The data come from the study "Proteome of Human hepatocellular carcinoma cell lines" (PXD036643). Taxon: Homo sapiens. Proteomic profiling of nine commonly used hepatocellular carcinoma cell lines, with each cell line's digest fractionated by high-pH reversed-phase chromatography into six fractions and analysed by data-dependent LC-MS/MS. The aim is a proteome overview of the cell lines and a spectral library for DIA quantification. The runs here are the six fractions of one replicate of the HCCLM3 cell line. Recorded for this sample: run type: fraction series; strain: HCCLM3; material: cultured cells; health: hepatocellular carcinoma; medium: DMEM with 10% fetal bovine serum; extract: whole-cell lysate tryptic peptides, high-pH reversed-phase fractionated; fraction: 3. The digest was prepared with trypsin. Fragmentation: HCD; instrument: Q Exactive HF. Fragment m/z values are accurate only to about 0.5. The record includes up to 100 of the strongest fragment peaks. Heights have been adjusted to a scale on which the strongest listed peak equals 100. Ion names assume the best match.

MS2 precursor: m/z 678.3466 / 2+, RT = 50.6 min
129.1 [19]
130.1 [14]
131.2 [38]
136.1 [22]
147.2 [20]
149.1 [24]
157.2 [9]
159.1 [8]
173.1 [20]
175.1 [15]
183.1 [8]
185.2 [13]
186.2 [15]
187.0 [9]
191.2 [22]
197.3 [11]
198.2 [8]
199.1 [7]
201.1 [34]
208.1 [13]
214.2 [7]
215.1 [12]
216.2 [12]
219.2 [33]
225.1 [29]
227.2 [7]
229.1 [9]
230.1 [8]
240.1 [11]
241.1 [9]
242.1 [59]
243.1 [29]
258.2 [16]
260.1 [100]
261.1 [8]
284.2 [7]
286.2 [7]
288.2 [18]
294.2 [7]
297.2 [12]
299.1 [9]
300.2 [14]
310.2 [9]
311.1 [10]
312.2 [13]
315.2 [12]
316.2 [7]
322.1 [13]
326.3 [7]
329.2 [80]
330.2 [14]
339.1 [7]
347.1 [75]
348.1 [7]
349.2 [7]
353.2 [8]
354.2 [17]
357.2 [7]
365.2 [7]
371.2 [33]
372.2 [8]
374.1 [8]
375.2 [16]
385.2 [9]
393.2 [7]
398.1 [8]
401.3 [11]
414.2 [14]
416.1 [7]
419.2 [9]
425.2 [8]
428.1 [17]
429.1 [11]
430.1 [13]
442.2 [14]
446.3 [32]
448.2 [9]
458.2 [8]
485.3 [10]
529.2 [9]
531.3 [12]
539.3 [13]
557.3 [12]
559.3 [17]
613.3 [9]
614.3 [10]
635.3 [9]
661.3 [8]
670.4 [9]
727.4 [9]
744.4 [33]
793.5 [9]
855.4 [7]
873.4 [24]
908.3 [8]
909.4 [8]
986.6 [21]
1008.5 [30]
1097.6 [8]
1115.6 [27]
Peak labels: y1+ +K at 147.2; y2+ +L at 260.1; y3+ +S at 347.1; y4+ +V at 446.3; b3+ +ESD(na) at 354.2; b4+ +M at 485.3; b5+ +K at 613.3; y1-H2O+ at 129.1; y2-H2O+ at 242.1; y3-H2O+ at 329.2
Putative peptide: ESDMKVPTVSLK with a sodium ion in place of a proton (+21.982 Da) (unlocalised), 80%; alternatively QLEGEIIDFYK picked at isotope +1, 5%
More than one peptide fits the precursor and some of the fragments.